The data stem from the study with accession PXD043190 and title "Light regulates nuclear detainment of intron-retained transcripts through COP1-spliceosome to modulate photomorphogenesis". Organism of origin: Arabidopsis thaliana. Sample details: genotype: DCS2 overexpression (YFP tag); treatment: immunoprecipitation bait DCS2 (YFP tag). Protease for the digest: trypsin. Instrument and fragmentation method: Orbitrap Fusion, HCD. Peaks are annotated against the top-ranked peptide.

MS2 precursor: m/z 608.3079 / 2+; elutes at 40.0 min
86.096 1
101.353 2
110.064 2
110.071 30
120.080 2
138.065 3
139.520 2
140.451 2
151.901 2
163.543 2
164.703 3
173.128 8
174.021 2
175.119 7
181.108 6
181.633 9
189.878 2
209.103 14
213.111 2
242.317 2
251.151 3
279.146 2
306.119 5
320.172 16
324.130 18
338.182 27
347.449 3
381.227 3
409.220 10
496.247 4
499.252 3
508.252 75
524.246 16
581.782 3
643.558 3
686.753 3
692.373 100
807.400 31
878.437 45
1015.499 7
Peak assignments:
175.119,y(1)
496.247,y(4)
692.373,y(6)
878.437,y(8)
1015.499,y(9)
508.252,y(9)(2+)
338.182,b(3)
409.220,b(4)
524.246,b(5)
807.400,b(8)
320.172,b(3)-18
173.128,a(2)
381.227,a(4)
181.108,internal-HA-28
209.103,internal-HA
251.151,internal-LH
324.130,internal-HAD
86.096,Imm-L/I
110.071,Imm-H
120.080,Imm-F
Best candidate: SLHADPVSSFR
Posterior probability: 99%
PTMs: none | Calculated mass: 1214.6044 Da | Precursor mass error: -2.6 ppm | Share of listed intensity explained: 88% | Bonds covered: 7 of 10 | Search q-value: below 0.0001 | Protein: Fatty acid amide hydrolase (FAAH, Q7XJJ7) | Protein positions: 117-127 | Neutral mass: 1214.601 Da | Stretches of unproven order: S1-L2, P6-V7, S9-F10